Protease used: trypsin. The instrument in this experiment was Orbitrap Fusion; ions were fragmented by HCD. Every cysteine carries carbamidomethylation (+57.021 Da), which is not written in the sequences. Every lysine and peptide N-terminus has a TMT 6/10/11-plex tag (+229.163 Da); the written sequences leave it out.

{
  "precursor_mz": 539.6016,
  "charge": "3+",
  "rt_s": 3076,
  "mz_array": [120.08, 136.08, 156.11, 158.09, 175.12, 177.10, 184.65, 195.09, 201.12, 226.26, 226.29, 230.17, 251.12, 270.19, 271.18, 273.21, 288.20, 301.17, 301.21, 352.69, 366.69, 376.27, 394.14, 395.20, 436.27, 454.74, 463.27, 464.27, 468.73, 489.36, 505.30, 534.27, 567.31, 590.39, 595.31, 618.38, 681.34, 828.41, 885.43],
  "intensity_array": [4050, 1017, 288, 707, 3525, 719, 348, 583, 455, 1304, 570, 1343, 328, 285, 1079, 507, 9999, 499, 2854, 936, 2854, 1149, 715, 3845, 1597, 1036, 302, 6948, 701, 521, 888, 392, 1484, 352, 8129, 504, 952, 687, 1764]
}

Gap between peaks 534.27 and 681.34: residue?
Observed 147.07, residue mass 147.07, matched to phenylalanine (F).

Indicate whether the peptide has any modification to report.
No, none.

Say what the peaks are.
175.12 [y1 +R] | 288.20 [y2 +I] | 534.27 [y4 +MD] | 681.34 [y5 +F] | 828.41 [y6 +F] | 885.43 [y7 +G] | 301.21 [b1 +A] | 464.27 [b2 +Y] | 595.31 [b3 +M] | 366.69 [b4^2+ +H] | 395.20 [b5^2+ +G] | 468.73 [b6^2+ +F] | 158.09 [y1-NH3] | 270.19 [y2-H2O] | 271.18 [y2-NH3] | 273.21 [a1] | 436.27 [a2] | 567.31 [a3] | 195.09 [internal HG] | 394.14 [internal FMD] | 120.08 [imm(F)] | 136.08 [imm(Y)] | 230.17 [tag ion]

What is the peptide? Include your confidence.
AYMHGFFMDIR (prob. 0.99)

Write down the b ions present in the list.
b1, b2, b3, b4, b5 and b6.

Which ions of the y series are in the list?
y1, y2, y4, y5, y6 and y7.

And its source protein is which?
Nucleolar protein 10 (NOL10, Q9BSC4), residues 397 to 407.